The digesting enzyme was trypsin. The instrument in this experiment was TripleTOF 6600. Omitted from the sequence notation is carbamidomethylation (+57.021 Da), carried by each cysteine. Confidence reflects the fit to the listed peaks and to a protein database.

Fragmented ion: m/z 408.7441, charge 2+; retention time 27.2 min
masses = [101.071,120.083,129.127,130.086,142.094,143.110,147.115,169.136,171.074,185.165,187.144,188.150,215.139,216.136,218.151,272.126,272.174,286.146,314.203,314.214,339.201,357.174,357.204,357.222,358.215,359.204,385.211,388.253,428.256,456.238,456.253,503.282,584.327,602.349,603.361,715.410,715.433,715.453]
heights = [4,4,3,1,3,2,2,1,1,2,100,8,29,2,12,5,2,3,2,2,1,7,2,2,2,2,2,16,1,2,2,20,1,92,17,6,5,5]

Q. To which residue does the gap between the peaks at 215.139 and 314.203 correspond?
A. The gap equals 99.064 and corresponds to valine (V), which has a residue mass of 99.068.

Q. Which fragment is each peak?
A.
130.086: y1-NH3
147.115: y1
187.144: a2
188.150: a2 isotope
215.139: b2
218.151: y2
272.126: internal VDG
314.203: b3
357.174: internal DGLA
358.215: y7^2
385.211: internal LVDG
388.253: y4
503.282: y5
584.327: y6-H2O
602.349: y6
603.361: y6 isotope
715.433: y7

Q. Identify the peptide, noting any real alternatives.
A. TLVDGLAK
Reliability: 99%

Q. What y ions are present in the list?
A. y1, y2, y4, y5, y6 and y7.

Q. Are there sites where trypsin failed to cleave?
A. No, none.

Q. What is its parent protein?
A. Carboxypeptidase (VIT_08s0040g01040, F6HQN8), residues 711 to 718 (shared; other genes: 8).

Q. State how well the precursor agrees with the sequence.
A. Error -2.0 ppm vs. calculated m/z 408.7449.